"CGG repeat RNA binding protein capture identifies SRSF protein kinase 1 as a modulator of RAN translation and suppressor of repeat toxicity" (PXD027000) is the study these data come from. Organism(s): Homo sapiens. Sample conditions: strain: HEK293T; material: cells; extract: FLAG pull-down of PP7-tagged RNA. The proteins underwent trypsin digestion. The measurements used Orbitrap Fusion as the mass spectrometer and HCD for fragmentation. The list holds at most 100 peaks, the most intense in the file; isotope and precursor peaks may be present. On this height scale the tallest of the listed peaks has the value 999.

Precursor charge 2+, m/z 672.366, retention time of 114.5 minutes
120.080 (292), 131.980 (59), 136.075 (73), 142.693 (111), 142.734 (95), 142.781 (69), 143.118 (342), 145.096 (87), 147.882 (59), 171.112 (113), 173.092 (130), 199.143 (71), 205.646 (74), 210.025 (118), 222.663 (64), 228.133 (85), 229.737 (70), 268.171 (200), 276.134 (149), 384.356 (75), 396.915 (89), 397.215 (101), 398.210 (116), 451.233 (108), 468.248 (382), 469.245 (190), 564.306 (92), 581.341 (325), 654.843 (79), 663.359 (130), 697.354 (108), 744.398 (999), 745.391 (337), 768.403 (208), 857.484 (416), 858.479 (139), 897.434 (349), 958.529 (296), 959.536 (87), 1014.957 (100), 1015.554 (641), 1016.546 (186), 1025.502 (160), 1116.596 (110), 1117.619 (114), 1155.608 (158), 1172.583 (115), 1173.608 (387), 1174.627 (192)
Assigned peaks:
268.171 y2
397.215 y3
468.248 y4
581.341 y5
744.398 y6
857.484 y7
958.529 y8
1015.554 y9
1116.596 y10
1173.608 y11
171.112 b2
228.133 b3
451.233 y4-NH3
564.306 y5-NH3
1155.608 y11-H2O
469.245 b6-H2O
745.391 b8-H2O
143.118 a2
663.359 precursor-H2O 2+
136.075 immonium Y
959.536 y8 isotope
Putative peptide: GLGTGTLYIAESR[Label:13C(6)]
Assignment confidence: very high, 99%
Formula: C52[13C]6H96N16O20
Monoisotopic mass: 1342.7188 Da
Share of listed intensity explained: 62%
Bonds covered: 10 of 12
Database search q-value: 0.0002
From protein: Methylosome subunit pICln (CLNS1A, P54105)
Protein positions: 31-43
Measured neutral mass: 1342.717 Da
Order not fixed by the main ion series: G1-L2, S12-R13